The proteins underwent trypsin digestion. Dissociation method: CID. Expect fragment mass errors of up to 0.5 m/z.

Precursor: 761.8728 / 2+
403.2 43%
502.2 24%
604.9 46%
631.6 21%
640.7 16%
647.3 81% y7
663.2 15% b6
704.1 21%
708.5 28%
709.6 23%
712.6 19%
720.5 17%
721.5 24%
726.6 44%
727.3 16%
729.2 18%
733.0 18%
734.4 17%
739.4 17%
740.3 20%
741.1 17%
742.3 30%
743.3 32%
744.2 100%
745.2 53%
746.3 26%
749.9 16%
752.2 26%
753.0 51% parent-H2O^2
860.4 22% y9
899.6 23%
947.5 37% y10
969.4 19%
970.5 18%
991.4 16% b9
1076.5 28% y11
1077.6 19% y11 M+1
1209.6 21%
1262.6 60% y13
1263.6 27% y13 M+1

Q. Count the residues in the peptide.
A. Its length is 15 residues.

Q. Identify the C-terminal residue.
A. The residue is lysine (K).

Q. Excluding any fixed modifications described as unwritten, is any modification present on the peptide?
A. No.

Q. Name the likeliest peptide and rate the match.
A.
  FLGEESNVDATVGGK	confident, 99%

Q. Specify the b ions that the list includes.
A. b6 and b9.

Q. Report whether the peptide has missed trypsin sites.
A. There are none.

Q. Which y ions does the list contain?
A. y7, y9, y10, y11 and y13.